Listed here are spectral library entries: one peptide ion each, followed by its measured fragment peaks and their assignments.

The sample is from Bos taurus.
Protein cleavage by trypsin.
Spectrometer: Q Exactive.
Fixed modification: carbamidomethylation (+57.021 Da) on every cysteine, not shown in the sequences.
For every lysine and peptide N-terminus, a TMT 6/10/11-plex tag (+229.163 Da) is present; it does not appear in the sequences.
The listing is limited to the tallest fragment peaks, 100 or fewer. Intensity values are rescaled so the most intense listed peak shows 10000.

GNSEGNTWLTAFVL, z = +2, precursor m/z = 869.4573
- 101.071  572
- 102.056  512 <immonium E>
- 103.055  326
- 104.053  195
- 110.072  1777
- 119.050  264
- 120.081  5508 <immonium F>
- 132.081  594
- 133.043  266
- 136.076  2556
- 138.055  552
- 145.097  328
- 155.082  633
- 156.123  175
- 159.092  10000 <immonium W>
- 169.097  196
- 169.133  319
- 170.060  174
- 171.077  185
- 172.072  175
- 173.092  555
- 173.128  327
- 175.119  604
- 175.156  233
- 183.113  183
- 183.149  318
- 185.165  190
- 187.087  462
- 187.144  327
- 188.160  406
- 191.117  323
- 197.128  948
- 199.108  215
- 201.123  374
- 204.086  172
- 215.139  528
- 216.099  222
- 219.114  401
- 219.149  957
- 225.102  237
- 227.103  306
- 230.170  4082 <cleaved tag>
- 235.108  177
- 247.144  528
- 248.181  1672
- 260.140  324
- 268.166  354
- 272.175  173
- 287.191  187 <b1>
- 288.133  363
- 298.177  197
- 320.161  366 <TAF internal>
- 366.181  498
- 376.276  1158
- 383.208  1005
- 386.263  181
- 401.233  323 <b2>
- 422.210  268
- 431.220  192
- 436.209  1111
- 445.215  1830
- 473.330  1177
- 488.264  450 <b3>
- 489.361  286
- 515.249  512
- 515.745  745
- 524.255  323
- 529.249  1595
- 538.255  475
- 543.341  178
- 589.320  192
- 594.797  252
- 617.309  873 <b4>
- 627.314  375
- 627.805  627
- 636.311  413
- 645.328  380
- 674.329  565 <b5>
- 691.378  203
- 788.372  1788 <b6>
- 836.949  180
- 845.399  531
- 846.431  202
- 861.423  612 <a7>
- 871.408  1608 <b7-H2O>
- 888.416  348
- 889.421  5254 <b7>
- 891.450  200
- 904.539  358
- 946.468  182
- 1047.500  496 <a8>
- 1048.526  206
- 1057.514  235
- 1058.500  194
- 1059.521  302
- 1075.499  1559 <b8>
- 1114.685  220
- 1188.582  576 <b9>
- 1289.624  296 <b10>
- 1360.691  249
Probability correct: 0.99